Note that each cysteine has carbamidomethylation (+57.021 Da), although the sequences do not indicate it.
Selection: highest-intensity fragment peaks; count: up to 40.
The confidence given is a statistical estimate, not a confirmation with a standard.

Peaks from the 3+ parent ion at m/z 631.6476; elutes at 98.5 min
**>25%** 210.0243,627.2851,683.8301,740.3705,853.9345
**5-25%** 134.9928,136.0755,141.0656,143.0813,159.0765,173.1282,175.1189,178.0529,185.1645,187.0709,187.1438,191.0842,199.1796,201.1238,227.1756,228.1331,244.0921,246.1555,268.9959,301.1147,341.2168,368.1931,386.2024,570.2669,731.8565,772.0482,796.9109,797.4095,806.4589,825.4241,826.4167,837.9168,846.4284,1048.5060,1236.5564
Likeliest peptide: GEGGILINSQGERFMER
Probability: 99%
PTMs: none
Elemental formula: C79H129N25O27S
Calculated monoisotopic mass: 1891.9210 Da
Precursor mass error: -0.0 ppm
Backbone bonds with an ion: 8 of 16
Precursor neutral mass: 1891.921 Da
Order not shown by the fragments: G1-E2, S9-E16
Identified fragments:
mz,ion
159.0765,a2
175.1189,y1
187.0709,b2
199.1796,IL-28 internal
227.1756,IL internal
228.1331,IN internal
244.0921,b3
301.1147,b4
341.2168,LIN internal
570.2669,y9(2+)
627.2851,y10(2+)
683.8301,y11(2+)
731.8565,y12-17(2+)
740.3705,y12(2+)
796.9109,y13(2+)
797.4095,y13(2+) iso1
825.4241,y14(2+)
853.9345,y15(2+)

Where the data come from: Species listed for the study: Homo sapiens and Mus musculus. Digestion of the proteins employed trypsin. The instrument used was Q Exactive.